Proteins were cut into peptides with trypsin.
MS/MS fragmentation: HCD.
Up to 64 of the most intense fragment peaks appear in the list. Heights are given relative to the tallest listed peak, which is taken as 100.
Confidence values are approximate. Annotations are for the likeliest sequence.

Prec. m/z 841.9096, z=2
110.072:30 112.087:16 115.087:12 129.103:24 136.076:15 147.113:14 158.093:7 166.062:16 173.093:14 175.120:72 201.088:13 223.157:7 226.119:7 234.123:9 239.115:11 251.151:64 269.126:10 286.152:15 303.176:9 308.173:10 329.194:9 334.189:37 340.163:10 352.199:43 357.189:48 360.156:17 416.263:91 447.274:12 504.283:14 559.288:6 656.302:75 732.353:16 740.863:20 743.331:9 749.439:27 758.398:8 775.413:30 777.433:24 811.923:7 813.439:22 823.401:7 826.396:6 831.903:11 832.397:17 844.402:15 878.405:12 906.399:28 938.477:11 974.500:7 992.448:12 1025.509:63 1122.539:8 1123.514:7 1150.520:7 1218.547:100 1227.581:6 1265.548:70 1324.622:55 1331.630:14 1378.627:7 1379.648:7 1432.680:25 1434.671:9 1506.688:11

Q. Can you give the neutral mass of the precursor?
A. It is 1681.805 Da, since (m/z − 1.00728) × 2 gives that value.

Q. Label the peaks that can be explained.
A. 175.120 is y1, 504.283 is y4, 992.448 is y9, 1218.547 is y11, 1331.630 is y12, 1432.680 is y13, 251.151 is b2, 352.199 is b3, 158.093 is y1-NH3, 286.152 is y2-H2O, 334.189 is b3-H2O, 447.274 is b4-H2O, 223.157 is a2, 110.072 is imm. H, 112.087 is imm. R-NH3

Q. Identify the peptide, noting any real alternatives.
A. LHTIPEAGNMDSLER
Reliability: almost certain

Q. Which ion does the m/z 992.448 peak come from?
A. The signal at m/z 992.448 corresponds to y9, namely the last 9 residues (AGNMDSLER), charge 1+.

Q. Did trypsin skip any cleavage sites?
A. No site was missed.